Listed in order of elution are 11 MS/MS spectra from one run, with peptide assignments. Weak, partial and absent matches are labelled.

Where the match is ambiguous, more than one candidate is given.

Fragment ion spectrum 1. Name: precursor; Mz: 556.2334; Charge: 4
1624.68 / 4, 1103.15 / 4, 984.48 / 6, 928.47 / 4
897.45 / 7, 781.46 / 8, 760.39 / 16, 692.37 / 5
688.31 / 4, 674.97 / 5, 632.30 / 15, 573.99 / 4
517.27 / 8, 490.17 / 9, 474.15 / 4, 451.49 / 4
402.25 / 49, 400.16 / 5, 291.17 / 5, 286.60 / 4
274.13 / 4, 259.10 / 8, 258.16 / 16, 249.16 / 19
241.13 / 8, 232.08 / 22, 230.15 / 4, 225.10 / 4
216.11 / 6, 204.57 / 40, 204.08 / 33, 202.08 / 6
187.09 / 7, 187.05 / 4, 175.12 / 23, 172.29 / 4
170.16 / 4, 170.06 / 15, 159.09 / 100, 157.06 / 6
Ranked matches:
1. C(+57.02)ASNGWGNSGSC(+57.02)SHKDDAGVR, 0.99
Intensity explained: 62%
Assignments:
| m/z | ion |
|---|---|
| 159.09 | immonium W |
| 175.12 | y1 |
| 202.08 | int SN |
| 204.08 | a2 |
| 225.10 | int SH |
| 232.08 | b2 |
| 259.10 | int SNG |
| 402.25 | y4 |
| 490.17 | b5 |
| 517.27 | y5 |
| 632.30 | y6 |
| 688.31 | y13 2+ |
| 760.39 | y7 |
| 897.45 | y8 |
| 984.48 | y9 |

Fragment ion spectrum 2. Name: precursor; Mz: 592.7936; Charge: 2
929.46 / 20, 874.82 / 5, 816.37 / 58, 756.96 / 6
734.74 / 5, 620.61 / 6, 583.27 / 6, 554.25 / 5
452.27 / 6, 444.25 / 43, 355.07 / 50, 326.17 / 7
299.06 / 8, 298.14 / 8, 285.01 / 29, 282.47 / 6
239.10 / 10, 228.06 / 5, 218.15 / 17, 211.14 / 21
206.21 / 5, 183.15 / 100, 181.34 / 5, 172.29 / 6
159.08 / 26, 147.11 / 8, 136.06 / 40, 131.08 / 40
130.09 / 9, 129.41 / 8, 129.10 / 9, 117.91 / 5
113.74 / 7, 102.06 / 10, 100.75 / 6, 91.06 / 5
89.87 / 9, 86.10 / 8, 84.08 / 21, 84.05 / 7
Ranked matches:
1. SAPIDEQPEAK, 0.99
Intensity explained: 45%
Assignments:
| m/z | ion |
|---|---|
| 84.05 | immonium E-H2O |
| 84.08 | immonium K-NH3 |
| 86.10 | immonium L/I |
| 102.06 | immonium E |
| 129.10 | y1-H2O |
| 130.09 | y1-NH3 |
| 131.08 | a2 |
| 147.11 | y1 |
| 159.08 | b2 |
| 218.15 | y2 |
| 298.14 | int PEA |
| 326.17 | int PID |
| 444.25 | y4 |
| 583.27 | int PIDEQ |
| 816.37 | y7 |
| 929.46 | y8 |

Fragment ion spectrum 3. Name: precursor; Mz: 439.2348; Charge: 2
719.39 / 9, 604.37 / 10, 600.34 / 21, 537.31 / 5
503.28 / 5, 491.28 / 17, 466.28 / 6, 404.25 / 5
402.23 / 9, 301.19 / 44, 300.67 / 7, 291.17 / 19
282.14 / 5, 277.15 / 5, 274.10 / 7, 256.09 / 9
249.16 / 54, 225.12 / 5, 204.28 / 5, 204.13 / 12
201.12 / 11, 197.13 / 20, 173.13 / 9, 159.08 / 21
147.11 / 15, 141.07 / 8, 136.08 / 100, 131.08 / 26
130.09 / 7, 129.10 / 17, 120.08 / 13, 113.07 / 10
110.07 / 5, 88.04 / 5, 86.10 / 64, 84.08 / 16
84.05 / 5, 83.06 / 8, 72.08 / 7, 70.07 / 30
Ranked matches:
1. ASDLSLSGK, 0.99
Intensity explained: 41%
Assignments:
| m/z | ion |
|---|---|
| 84.08 | immonium K-NH3 |
| 86.10 | immonium L/I |
| 88.04 | immonium D |
| 129.10 | y1-H2O |
| 130.09 | y1-NH3 |
| 131.08 | a2 |
| 141.07 | b2-H2O |
| 147.11 | y1 |
| 159.08 | b2 |
| 204.13 | y2 |
| 256.09 | b3-H2O |
| 274.10 | b3 |
| 291.17 | y3 |
| 404.25 | y4 |
| 491.28 | y5 |
| 604.37 | y6 |
| 719.39 | y7 |

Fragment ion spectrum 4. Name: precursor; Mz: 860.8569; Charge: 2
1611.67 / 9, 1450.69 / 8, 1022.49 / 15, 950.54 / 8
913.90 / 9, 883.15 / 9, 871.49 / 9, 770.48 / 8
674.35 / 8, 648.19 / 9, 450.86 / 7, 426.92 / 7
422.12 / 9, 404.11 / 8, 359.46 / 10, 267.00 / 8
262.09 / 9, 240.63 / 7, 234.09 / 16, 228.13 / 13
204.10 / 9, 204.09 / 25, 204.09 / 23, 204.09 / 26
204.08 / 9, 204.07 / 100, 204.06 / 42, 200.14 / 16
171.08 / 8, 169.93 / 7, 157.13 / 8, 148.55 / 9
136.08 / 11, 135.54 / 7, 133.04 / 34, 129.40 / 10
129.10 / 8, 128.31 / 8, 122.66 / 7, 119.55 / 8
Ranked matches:
1. C(+57.02)TC(+57.02)YNGYQLQNDGK, 0.90
Intensity explained: 21%
Assignments:
| m/z | ion |
|---|---|
| 129.10 | y1-H2O |
| 133.04 | a1 |
| 136.08 | immonium Y |
| 234.09 | a2 |
| 262.09 | b2 |
| 404.11 | b3-H2O |
| 422.12 | b3 |
| 674.35 | y6 |
| 1022.49 | y9 |

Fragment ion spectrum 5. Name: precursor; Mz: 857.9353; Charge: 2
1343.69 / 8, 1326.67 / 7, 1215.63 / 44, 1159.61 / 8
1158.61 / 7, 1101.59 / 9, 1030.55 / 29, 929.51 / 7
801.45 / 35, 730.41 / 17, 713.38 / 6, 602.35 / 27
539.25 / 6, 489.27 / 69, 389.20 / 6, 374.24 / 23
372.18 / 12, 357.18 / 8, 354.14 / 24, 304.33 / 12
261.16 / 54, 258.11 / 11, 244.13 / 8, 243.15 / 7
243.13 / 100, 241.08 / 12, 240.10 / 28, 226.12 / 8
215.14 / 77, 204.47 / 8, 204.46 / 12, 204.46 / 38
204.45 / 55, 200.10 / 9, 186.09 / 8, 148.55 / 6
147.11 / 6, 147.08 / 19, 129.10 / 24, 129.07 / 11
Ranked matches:
1. LEEQGGATQAQIDLNK, 0.99
Intensity explained: 77%
Assignments:
| m/z | ion |
|---|---|
| 129.07 | int GA |
| 129.10 | y1-H2O |
| 147.11 | y1 |
| 186.09 | int QG |
| 200.10 | int QA |
| 215.14 | a2 |
| 240.10 | int EQ-H2O |
| 243.13 | b2 |
| 243.15 | y2-H2O |
| 244.13 | y2-NH3 |
| 258.11 | int EQ |
| 261.16 | y2 |
| 357.18 | int QID |
| 372.18 | b3 |
| 374.24 | y3 |
| 489.27 | y4 |
| 539.25 | b5-H2O |
| 602.35 | y5 |
| 713.38 | y6-NH3 |
| 730.41 | y6 |
| 801.45 | y7 |
| 929.51 | y8 |
| 1030.55 | y9 |
| 1101.59 | y10 |
| 1158.61 | y11 |
| 1159.61 | y11 iso1 |
| 1215.63 | y12 |
| 1326.67 | y13-NH3 |
| 1343.69 | y13 |

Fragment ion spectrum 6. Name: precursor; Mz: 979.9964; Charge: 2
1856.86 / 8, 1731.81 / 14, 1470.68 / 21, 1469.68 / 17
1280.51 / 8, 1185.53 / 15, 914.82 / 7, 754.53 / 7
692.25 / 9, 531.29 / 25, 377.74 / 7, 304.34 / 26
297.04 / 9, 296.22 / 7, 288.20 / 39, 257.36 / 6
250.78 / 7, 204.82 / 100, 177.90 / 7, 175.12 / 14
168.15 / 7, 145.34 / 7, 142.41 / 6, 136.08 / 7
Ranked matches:
1. KVYVGNLSYSTTDQDLR, 0.90
Intensity explained: 40%
Assignments:
| m/z | ion |
|---|---|
| 136.08 | immonium Y |
| 175.12 | y1 |
| 288.20 | y2 |
| 531.29 | y4 |
| 1185.53 | y10 |
| 1469.68 | y13 |
| 1470.68 | y13 iso1 |
| 1731.81 | y15 |

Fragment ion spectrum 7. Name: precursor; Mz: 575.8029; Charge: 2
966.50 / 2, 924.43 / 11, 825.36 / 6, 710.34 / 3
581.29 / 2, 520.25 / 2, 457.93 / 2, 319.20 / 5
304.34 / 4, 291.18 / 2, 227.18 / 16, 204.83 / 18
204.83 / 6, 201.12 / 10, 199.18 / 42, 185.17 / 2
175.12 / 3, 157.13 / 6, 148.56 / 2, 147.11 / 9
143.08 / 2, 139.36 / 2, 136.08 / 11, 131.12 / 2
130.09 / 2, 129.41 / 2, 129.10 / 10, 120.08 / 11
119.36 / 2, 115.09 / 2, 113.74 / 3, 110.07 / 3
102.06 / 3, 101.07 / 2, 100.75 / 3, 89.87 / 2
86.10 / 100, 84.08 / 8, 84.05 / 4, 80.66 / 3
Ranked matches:
1. IIVDEFDATK, 0.99
Intensity explained: 71%
Assignments:
| m/z | ion |
|---|---|
| 84.05 | immonium E-H2O |
| 84.08 | immonium K-NH3 |
| 86.10 | immonium L/I |
| 102.06 | immonium E |
| 120.08 | immonium F |
| 129.10 | y1-H2O |
| 130.09 | y1-NH3 |
| 147.11 | y1 |
| 199.18 | a2 |
| 227.18 | b2 |
| 319.20 | y3 |
| 581.29 | y5 |
| 710.34 | y6 |
| 825.36 | y7 |
| 924.43 | y8 |

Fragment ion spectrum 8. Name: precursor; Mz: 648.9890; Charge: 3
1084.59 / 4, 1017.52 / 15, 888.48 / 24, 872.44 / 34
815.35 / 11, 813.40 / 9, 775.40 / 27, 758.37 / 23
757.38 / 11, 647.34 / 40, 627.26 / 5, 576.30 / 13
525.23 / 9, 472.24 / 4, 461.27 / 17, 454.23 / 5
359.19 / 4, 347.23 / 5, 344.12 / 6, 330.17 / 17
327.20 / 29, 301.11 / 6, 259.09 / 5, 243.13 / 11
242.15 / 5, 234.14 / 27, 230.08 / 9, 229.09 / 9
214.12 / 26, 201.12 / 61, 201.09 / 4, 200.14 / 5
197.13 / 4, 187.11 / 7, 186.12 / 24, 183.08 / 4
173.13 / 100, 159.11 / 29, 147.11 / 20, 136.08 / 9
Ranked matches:
1. SLEAANNDLEIQADNLSK, 0.99
Intensity explained: 70%
Assignments:
| m/z | ion |
|---|---|
| 147.11 | y1 |
| 173.13 | a2 |
| 183.08 | int EA-H2O |
| 201.09 | int EA |
| 201.12 | b2 |
| 229.09 | int NN |
| 230.08 | int ND |
| 234.14 | y2 |
| 242.15 | int IQ |
| 243.13 | int LE |
| 301.11 | int ADN |
| 330.17 | b3 |
| 344.12 | int NND |
| 347.23 | y3 |
| 454.23 | b5-H2O |
| 461.27 | y4 |
| 472.24 | b5 |
| 576.30 | y5 |
| 647.34 | y6 |
| 757.38 | y7-H2O |
| 758.37 | y7-NH3 |
| 775.40 | y7 |
| 815.35 | b8 |
| 888.48 | y8 |
| 1017.52 | y9 |

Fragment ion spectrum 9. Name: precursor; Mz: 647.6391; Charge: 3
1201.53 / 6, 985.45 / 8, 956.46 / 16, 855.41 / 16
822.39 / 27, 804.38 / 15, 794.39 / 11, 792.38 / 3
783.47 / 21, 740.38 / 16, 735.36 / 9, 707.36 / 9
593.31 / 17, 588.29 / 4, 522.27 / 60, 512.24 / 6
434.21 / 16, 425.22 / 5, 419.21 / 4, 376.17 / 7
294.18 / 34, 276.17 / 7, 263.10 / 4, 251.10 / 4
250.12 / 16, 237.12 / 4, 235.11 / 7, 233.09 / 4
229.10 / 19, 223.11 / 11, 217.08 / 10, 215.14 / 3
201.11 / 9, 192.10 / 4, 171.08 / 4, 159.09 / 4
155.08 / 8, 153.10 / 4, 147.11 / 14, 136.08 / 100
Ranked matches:
1. NYRPGFSYTDFAPMFK, 0.99
Intensity explained: 89%
Assignments:
| m/z | ion |
|---|---|
| 136.08 | immonium Y |
| 147.11 | y1 |
| 155.08 | int PG |
| 201.11 | int PM-CO |
| 217.08 | int TD |
| 223.11 | int SY-CO |
| 229.10 | int PM |
| 233.09 | int SY-H2O |
| 235.11 | int FS |
| 250.12 | a2 |
| 251.10 | int SY |
| 263.10 | int DF |
| 276.17 | y2-H2O |
| 294.18 | y2 |
| 376.17 | int PMF |
| 425.22 | y3 |
| 434.21 | b3 |
| 522.27 | y4 |
| 588.29 | b5 |
| 593.31 | y5 |
| 707.36 | a6 |
| 735.36 | b6 |
| 740.38 | y6 |
| 794.39 | a7 |
| 804.38 | b7-H2O |
| 822.39 | b7 |
| 855.41 | y7 |
| 956.46 | y8 |
| 985.45 | b8 |
| 1201.53 | b10 |

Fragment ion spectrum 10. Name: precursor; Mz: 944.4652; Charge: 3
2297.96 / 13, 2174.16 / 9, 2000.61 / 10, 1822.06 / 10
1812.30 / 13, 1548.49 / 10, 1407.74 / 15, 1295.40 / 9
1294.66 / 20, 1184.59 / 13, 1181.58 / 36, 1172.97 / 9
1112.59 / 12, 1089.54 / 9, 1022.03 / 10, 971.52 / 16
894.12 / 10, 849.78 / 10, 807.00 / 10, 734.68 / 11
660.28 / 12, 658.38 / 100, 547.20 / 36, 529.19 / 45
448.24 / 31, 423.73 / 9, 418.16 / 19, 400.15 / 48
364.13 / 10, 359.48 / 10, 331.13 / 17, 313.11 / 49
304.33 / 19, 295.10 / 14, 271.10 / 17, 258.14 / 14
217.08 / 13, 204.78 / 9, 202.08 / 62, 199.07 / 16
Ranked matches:
1. (+42.01)-SSNSELAC(+57.02)VYSALILHDDGVPITAEK, 0.90
Intensity explained: 66%
Assignments:
| m/z | ion |
|---|---|
| 199.07 | b2-H2O |
| 202.08 | int SN |
| 217.08 | b2 |
| 258.14 | y2-H2O |
| 313.11 | b3-H2O |
| 331.13 | b3 |
| 400.15 | b4-H2O |
| 418.16 | b4 |
| 448.24 | y4 |
| 529.19 | b5-H2O |
| 547.20 | b5 |
| 658.38 | y6 |
| 660.28 | b6 |
| 1181.58 | y11 |
| 1294.66 | y12 |
| 1407.74 | y13 |

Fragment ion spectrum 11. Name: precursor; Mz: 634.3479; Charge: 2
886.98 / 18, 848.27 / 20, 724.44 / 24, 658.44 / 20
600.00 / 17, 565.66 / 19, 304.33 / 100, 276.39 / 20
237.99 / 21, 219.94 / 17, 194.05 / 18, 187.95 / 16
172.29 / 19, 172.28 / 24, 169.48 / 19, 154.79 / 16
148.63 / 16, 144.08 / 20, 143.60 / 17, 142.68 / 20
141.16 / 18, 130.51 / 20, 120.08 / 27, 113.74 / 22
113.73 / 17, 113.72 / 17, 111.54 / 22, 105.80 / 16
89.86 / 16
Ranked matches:
1. NGLC(+57.02)VLGFFLK, 0.60
2. anything else, 0.40
Assignments:
| m/z | ion |
|---|---|
| 120.08 | immonium F |
| 144.08 | a2 |
| 724.44 | y6 |

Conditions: Peptides were generated by digestion with trypsin. Spectrometer: Q Exactive.